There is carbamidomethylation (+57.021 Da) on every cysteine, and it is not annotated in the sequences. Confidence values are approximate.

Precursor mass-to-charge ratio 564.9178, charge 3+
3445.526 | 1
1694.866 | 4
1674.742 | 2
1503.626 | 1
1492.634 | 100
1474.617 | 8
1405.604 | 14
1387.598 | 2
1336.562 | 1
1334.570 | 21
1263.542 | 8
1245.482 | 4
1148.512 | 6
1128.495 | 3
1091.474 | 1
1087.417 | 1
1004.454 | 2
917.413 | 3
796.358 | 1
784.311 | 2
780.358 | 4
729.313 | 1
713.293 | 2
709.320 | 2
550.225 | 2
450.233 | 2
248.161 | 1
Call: TVSAADGSSHACVSDTK
Assignment confidence: 99%
Modifications: only the fixed ones
Molecular formula: C66H109N21O29S
Calculated mass: 1691.7421 Da
Precursor mass error: -6.2 ppm
Bond coverage: 12 of 16
Order not fixed by the main ion series: C12-D15, T16-K17
Fragment annotation: 248.161 -> y2; 709.320 -> y6; 780.358 -> y7; 917.413 -> y8; 1004.454 -> y9; 1091.474 -> y10; 1148.512 -> y11; 1263.542 -> y12; 1334.570 -> y13; 1405.604 -> y14; 1492.634 -> y15; 796.358 -> y16^2; 1387.598 -> y14-H2O; 1474.617 -> y15-H2O

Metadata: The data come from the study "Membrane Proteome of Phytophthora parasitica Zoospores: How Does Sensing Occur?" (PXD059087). Sampled organism(s): Phytophthora nicotianae. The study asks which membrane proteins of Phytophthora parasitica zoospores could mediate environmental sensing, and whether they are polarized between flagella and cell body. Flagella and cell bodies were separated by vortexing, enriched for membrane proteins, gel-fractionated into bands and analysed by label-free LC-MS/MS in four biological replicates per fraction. Proteolysis: trypsin. Mass spectrometer: timsTOF Pro.